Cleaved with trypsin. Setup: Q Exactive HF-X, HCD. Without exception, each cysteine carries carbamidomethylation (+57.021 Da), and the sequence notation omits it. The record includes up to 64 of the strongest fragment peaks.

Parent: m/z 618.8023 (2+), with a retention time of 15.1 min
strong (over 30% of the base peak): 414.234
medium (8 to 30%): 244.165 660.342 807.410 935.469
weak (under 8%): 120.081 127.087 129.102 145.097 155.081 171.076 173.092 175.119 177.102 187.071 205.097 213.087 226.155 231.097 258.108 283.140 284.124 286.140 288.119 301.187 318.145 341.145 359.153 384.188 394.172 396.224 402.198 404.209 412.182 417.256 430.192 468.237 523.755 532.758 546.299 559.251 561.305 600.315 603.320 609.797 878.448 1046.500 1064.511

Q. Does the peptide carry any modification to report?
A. The answer is yes: a diglycine remnant of ubiquitin on K10.

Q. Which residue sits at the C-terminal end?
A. Arginine (R)

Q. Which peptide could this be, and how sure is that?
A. ATEGAFGGEK[GG]R
ID confidence: 0.99

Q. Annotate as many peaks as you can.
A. y1 = 175.119, y2 = 417.256, y3 = 546.299, y4 = 603.320, y5 = 660.342, y6 = 807.410, y6 2+ = 404.209, y7 = 878.448, y8 = 935.469, y8 2+ = 468.237, y9 = 1064.511, y9 2+ = 532.758, b2 = 173.092, b4 = 359.153, b5 = 430.192, y9-H2O = 1046.500, y9-H2O 2+ = 523.755, b2-H2O = 155.081, b3-H2O = 284.124, b4-H2O = 341.145, b5-H2O = 412.182, b6-H2O = 559.251, a2 = 145.097, a5 = 402.198, parent-H2O 2+ = 609.797, int(FG-CO) = 177.102, int(EG) = 187.071, int(FG) = 205.097, int(TE-H2O) = 213.087, int(TE) = 231.097, int(EGA) = 258.108, int(TEG) = 288.119, imm. F = 120.081

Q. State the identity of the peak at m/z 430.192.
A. The peak at m/z 430.192 is the ion b5, which here means the first 5 residues (ATEGA), charge 1+.

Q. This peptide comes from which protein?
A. CTX-RELATED TYPE I TRANSMEMBRANE PROTEIN (A0A0F7SG80), residues 295 to 305.

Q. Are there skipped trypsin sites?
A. No missed cleavages.

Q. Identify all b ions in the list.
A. b2, b4 and b5.